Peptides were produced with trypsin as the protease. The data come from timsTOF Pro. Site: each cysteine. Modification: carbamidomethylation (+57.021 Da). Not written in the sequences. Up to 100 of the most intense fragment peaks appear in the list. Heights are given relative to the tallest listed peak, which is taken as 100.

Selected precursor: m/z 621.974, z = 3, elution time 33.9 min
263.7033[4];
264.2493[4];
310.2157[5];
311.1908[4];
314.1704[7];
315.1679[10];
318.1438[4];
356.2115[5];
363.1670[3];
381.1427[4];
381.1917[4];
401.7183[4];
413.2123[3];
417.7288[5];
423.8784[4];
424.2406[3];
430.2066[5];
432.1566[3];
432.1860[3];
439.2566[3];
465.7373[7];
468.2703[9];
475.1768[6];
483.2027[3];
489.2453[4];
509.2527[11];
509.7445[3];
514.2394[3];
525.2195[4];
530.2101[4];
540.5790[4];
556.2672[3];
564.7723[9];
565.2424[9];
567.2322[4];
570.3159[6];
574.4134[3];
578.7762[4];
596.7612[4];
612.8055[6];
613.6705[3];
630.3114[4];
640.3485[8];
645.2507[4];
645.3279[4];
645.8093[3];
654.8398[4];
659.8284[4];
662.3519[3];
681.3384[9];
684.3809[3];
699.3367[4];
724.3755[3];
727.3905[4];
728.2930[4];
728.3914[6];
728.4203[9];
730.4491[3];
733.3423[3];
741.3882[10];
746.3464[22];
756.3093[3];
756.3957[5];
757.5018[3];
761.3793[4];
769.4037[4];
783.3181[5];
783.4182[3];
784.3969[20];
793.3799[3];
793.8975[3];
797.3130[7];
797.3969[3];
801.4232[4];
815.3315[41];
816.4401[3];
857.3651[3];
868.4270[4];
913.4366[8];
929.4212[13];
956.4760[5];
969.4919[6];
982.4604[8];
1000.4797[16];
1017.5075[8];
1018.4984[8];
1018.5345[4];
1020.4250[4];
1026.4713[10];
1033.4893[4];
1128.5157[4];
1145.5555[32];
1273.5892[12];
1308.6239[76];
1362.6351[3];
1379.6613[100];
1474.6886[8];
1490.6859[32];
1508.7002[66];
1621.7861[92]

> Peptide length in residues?
It has 17 residues.

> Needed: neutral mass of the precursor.
With 1.00728 as the proton mass, (m/z − 1.00728) × 3 = 1862.900 Da.

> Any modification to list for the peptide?
No reportable modification.

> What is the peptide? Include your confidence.
ELLEAYQSEGSATGRPR, probability 99%

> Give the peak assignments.
314.1704 is int(LEA); 356.2115 is b3; 465.7373 is y9^2; 468.2703 is y4-17; 509.2527 is y10^2; 564.7723 is y11-17^2; 640.3485 is y6-17; 645.8093 is y12-18^2; 681.3384 is y13-18^2; 727.3905 is y7-17; 746.3464 is y14-17^2; 783.4182 is y8-18; 784.3969 is y8-17; 801.4232 is y8; 913.4366 is y9-17; 1000.4797 is y10-17; 1017.5075 is y10; 1128.5157 is y11-17; 1145.5555 is y11; 1308.6239 is y12; 1362.6351 is y13-17; 1379.6613 is y13; 1490.6859 is y14-18; 1508.7002 is y14; 1621.7861 is y15